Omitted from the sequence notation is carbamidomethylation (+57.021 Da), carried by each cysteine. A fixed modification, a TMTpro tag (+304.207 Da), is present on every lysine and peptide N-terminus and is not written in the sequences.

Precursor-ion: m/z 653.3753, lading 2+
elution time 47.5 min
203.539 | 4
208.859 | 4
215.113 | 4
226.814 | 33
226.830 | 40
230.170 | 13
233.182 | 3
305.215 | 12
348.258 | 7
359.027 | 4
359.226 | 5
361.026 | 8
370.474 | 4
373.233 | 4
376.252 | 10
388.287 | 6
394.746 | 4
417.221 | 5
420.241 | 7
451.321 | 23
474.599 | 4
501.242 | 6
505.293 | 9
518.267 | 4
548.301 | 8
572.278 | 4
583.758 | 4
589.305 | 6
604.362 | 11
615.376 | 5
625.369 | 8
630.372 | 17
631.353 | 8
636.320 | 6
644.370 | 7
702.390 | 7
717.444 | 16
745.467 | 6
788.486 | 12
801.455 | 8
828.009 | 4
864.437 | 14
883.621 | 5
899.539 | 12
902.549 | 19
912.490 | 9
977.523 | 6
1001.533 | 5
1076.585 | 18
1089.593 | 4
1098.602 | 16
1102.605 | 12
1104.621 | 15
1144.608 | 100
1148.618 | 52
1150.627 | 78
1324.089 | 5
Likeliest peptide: AT[+27.9949]VLATGGAGR
ID confidence: very likely
Modified residues: formylation on T2; Calculated monoisotopic mass: 1304.7373 Da; Cleavages seen: 6 of 10; Measured neutral mass: 1304.736 Da
What each peak is: 717.444 b4, 788.486 b5, 305.215 whole tag, 604.362 b3, 376.252 b1, 912.490 y10-H2O, 505.293 b2, 801.455 y9, 702.390 y8, 348.258 a1, 644.370 parent-H2O++, 589.305 y7, 501.242 y6-NH3, 417.221 y5, 518.267 y6, 215.113 y2-NH3, 572.278 y7-NH3

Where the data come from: Protease used: trypsin. The mass spectrometer used for acquisition was Orbitrap Fusion Lumos.